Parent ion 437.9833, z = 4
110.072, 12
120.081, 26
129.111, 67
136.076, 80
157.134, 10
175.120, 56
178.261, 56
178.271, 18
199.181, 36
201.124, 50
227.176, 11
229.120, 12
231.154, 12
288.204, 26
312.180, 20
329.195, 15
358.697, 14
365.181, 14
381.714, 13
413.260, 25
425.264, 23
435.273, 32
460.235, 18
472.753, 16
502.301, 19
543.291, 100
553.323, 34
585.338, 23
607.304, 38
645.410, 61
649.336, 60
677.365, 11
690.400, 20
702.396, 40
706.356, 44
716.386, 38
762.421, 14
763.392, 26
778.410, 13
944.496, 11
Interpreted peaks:
543.291,b5
136.076,imm. Y
175.120,y1
706.356,b6
716.386,y5
553.323,y4
425.264,y3
312.180,y2
472.753,y7^2+
358.697,y5^2+
110.072,imm. H
944.496,y7
Call: RLGTDYVDLYQIHR
Estimated confidence: 99%
Modified residues: none | Chemical formula: C78H121N23O23 | Monoisotopic mass: 1747.9006 Da | Precursor error: +2.0 ppm | Explained intensity: 37% | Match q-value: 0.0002 | Species: Rhizobium etli | Precursor neutral mass: 1747.904 Da

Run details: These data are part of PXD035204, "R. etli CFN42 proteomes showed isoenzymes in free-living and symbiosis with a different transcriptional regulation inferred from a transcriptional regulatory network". The specimen is from Rhizobium etli CFN 42. Cleaved with trypsin. Spectra were recorded on LTQ using HCD fragmentation.